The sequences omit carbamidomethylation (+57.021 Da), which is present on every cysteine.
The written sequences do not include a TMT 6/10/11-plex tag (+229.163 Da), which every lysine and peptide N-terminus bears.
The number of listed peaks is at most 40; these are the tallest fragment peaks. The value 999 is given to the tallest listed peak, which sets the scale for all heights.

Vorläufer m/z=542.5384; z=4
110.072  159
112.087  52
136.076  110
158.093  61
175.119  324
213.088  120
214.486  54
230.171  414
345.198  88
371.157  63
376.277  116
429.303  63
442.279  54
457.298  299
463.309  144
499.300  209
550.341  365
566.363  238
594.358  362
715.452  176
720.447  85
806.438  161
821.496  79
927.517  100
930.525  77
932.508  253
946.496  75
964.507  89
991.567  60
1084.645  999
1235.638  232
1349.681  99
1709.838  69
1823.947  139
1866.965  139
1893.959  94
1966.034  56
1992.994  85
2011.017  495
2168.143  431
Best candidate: DMTGKEDNYRGPAVR
Confidence in the match: 99%
Close rivals: nothing close
Bonds covered: 8 of 14
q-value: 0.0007
Protein's organism: Homo sapiens
Neutral mass: 2166.124 Da
Residues the ladder does not order: M2-K5, E6-D7, Y9-R10, P12-A13
Peak identities:
m/z 230.17: cleaved tag
m/z 175.12: y_1
m/z 932.51: y_8
m/z 1235.64: b_7
m/z 499.30: y_5
m/z 136.08: immonium Y
m/z 1349.68: b_8
m/z 1893.96: b_13
m/z 345.20: b_1
m/z 158.09: y_1-NH3
m/z 991.57: b_5
m/z 442.28: y_4
m/z 112.09: immonium R-NH3

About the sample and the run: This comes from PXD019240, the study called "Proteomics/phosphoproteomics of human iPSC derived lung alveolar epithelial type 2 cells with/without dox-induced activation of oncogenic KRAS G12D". The sample was obtained from Homo sapiens. Sample conditions: strain: iPSC line with NKX2-1 GFP and SFTPC tdTomato reporters; material: iPSC-derived alveolar epithelial type 2 cells; genotype: doxycycline-inducible KRAS G12D in AAVS1; extract: whole proteome; tmt mix: doxycycline vs vehicle. Peptides were produced with trypsin as the protease. Spectra were acquired on Q Exactive HF-X. Fragments with a clear isotope pattern were recalculated as singly charged ions.